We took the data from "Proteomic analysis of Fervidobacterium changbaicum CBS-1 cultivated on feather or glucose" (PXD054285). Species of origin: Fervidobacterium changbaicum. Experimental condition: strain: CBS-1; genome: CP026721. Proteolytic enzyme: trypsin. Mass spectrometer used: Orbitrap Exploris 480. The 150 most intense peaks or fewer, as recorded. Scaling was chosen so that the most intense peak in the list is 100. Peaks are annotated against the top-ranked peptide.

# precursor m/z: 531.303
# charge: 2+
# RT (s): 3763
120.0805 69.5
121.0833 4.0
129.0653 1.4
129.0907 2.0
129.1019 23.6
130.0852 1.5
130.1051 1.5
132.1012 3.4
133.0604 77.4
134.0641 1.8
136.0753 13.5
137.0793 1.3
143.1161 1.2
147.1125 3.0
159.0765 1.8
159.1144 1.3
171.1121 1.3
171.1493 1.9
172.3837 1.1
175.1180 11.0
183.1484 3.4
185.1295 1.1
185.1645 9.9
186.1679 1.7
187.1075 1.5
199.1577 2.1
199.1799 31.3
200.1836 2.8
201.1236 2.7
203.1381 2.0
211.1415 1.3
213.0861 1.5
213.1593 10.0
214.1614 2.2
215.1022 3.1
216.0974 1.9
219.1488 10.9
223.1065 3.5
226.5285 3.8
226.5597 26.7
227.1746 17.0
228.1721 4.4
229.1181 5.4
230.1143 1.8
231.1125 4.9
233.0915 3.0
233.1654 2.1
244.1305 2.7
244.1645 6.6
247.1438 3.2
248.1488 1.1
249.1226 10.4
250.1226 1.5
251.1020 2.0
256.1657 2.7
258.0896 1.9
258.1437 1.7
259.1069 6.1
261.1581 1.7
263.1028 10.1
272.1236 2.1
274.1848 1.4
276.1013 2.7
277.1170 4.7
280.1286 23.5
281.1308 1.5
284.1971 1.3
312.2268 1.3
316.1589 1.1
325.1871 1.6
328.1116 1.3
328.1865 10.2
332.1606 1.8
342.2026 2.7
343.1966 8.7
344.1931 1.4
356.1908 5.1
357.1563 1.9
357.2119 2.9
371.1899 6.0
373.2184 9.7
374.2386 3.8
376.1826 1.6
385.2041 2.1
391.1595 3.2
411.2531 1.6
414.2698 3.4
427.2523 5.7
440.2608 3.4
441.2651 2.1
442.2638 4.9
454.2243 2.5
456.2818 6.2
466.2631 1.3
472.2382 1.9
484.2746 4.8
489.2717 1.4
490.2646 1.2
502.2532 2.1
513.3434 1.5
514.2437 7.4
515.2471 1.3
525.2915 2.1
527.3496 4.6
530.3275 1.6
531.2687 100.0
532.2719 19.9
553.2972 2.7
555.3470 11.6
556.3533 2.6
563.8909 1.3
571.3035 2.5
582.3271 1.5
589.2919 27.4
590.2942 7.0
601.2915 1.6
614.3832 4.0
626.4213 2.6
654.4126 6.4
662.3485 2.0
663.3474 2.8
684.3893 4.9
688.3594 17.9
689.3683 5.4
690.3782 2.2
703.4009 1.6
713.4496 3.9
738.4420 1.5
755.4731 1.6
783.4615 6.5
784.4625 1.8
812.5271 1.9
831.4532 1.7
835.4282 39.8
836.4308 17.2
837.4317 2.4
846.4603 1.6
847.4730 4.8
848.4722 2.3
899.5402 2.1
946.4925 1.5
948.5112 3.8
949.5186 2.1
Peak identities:
120.0805	F immonium
121.0833	F immonium M+1
175.1180	y1
199.1799	a2
200.1836	a2 M+1
227.1746	b2
356.1908	y3-NH3
373.2184	y3
374.2386	b3
589.2919	y5
590.2942	y5 M+1
688.3594	y6
689.3683	y6 M+1
835.4282	y7
836.4308	y7 M+1
837.4317	y7 M+2
948.5112	y8
949.5186	y8 M+1
Assignment: LLFVSEPTR
Reliability: secure, 99%
Modifications: none | Formula: C49H80N12O14 | Theoretical neutral mass: 1060.5917 Da | Protein: Sugar ABC transporter ATP-binding protein (CBS1_05970, A0ABX5QT25) | Precursor neutral mass: 1060.591 Da | Order not shown by the fragments: S5-E6, P7-T8